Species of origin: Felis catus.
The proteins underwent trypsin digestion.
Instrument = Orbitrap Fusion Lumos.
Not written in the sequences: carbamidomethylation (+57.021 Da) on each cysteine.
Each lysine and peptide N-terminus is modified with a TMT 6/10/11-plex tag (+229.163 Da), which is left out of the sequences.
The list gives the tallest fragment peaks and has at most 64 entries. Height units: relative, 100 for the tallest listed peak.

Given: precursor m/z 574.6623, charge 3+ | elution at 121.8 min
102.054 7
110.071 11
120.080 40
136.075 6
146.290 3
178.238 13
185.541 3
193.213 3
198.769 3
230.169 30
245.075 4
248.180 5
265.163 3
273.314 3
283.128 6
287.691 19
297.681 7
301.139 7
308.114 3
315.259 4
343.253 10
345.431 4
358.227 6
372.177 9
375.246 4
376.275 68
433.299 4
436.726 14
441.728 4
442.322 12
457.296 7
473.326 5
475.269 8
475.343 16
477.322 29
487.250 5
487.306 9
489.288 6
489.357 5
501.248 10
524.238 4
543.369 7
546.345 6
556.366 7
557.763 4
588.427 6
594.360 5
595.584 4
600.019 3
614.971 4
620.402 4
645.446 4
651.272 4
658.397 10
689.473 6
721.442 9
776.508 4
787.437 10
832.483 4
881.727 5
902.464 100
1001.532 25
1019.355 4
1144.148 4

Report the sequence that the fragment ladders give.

The neutral mass calculated from the precursor m/z 574.6623 and charge 3+ is 1720.965 Da.

y ladder as read from the C-terminus, with water plus a proton (19.018) as the base:
y1 376.275: +357.257 = K(+229.16)
y2 477.322: +101.047 = T
y4 721.442: +244.120 = possibly F + P, or L/I + M
Subtract the last y ion from the whole peptide (MH+): 1000.53 = an unassigned stretch

b series from the N-terminal end, starting value H+ (1.007):
b1 343.253: +342.246 = L/I with the terminal +229.16
b2 442.322: +99.069 = V
b3 543.369: +101.047 = T
b4 658.397: +115.028 = D
b5 787.437: +129.040 = E
b6 902.464: +115.027 = D
b7 1001.532: +99.068 = V

Partial sequence: LVTDEDV<gap 244.120>TK. Read L as L or I.

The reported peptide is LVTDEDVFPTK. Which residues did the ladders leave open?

The gap of 244.120 is FP, calculated 244.121.
Peptide mass: 1720.965 Da (calculated).

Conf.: 99%
Labelled peaks:
102.054	immonium E
120.080	immonium F
230.169	cleaved tag
245.075	int(DE)
287.691	y3++
315.259	a1
343.253	b1
376.275	y1
442.322	b2
477.322	y2
543.369	b3
556.366	y3-H2O
658.397	b4
721.442	y4
787.437	b5
902.464	b6
1001.532	b7